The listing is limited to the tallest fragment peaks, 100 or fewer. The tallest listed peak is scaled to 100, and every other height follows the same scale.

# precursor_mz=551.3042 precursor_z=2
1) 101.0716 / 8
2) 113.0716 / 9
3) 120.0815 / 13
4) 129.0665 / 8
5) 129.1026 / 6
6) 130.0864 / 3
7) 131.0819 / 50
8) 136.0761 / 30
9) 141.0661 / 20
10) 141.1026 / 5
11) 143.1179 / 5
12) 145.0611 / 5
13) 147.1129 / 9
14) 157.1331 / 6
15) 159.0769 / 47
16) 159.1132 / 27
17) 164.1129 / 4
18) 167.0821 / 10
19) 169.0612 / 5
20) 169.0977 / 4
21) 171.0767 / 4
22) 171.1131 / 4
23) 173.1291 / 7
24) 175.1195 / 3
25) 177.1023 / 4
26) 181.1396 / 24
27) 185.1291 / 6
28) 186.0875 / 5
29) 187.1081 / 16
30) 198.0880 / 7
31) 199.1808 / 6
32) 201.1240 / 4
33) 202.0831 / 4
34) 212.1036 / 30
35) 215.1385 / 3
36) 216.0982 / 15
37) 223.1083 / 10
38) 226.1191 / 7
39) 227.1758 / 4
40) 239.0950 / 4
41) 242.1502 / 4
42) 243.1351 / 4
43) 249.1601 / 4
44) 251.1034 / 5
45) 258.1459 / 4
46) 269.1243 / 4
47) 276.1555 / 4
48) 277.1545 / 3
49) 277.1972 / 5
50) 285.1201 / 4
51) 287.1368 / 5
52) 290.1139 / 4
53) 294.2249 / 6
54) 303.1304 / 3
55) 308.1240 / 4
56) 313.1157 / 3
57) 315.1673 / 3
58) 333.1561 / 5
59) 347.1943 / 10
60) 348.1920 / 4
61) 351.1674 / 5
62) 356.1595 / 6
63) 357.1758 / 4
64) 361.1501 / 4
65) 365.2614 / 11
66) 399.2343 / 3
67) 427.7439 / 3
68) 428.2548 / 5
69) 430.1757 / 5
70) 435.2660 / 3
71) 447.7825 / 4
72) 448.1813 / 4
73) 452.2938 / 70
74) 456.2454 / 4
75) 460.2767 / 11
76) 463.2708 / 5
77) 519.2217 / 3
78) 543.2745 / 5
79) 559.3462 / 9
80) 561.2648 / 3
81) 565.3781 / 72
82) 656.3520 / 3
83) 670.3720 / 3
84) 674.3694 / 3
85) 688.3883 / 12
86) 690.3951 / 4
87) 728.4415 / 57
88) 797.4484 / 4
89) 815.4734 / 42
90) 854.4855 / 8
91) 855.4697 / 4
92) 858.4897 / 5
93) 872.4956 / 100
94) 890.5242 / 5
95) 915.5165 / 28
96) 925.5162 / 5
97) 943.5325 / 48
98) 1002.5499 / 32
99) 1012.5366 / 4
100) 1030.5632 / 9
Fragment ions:
| m/z | ion |
|---|---|
| 181.1396 | y1 +R[+6.0201] |
| 294.2249 | y2 +L |
| 365.2614 | y3 +A |
| 452.2938 | y4 +S |
| 565.3781 | y5 +I |
| 728.4415 | y6 +Y |
| 815.4734 | y7 +S |
| 872.4956 | y8 +G |
| 943.5325 | y9 +A |
| 1030.5632 | y10 +S |
| 159.0769 | b2 +AS |
| 287.1368 | b4 +AG |
| 164.1129 | y1-NH3 |
| 277.1972 | y2-NH3 |
| 435.2660 | y4-NH3 |
| 399.2343 | y7-H2O^2 |
| 854.4855 | y8-H2O |
| 855.4697 | y8-NH3 |
| 427.7439 | y8-H2O^2 |
| 925.5162 | y9-H2O |
| 141.0661 | b2-H2O |
| 212.1036 | b3-H2O |
| 269.1243 | b4-H2O |
| 356.1595 | b5-H2O |
| 519.2217 | b6-H2O |
| 131.0819 | a2 |
| 101.0716 | internal-AG-CO |
| 129.0665 | internal-AG |
| 145.0611 | internal-GS |
| 157.1331 | internal-AL-CO |
| 173.1291 | internal-IS-CO |
| 185.1291 | internal-AL |
| 198.0880 | internal-SAG-H2O |
| 201.1240 | internal-IS |
| 216.0982 | internal-SAG |
| 223.1083 | internal-SY-CO |
| 249.1601 | internal-YI-CO |
| 251.1034 | internal-SY |
| 277.1545 | internal-YI |
| 290.1139 | internal-GSY-H2O |
| 303.1304 | internal-SAGS |
| 308.1240 | internal-GSY |
| 136.0761 | immonium Y |
Candidates: {"ASAGSYISALR[+6.0201]": "99%"}
PTMs: a heavy SILAC label on R11
Chemical formula: C41[13C]6H78N14O16
Monoisotopic mass: 1100.5922 Da
Backbone bonds with an ion: 10 of 10
Taxon: Homo sapiens
Neutral mass: 1100.594 Da

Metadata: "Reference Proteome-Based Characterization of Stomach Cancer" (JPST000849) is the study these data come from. Taxonomy: Homo sapiens. Conditions of this sample: strain: MKN-74; material: cells; health: stomach cancer; fraction: fraction 7. Proteins were proteolysed with trypsin. Peptides were fragmented with HCD and the spectra were recorded on Q Exactive.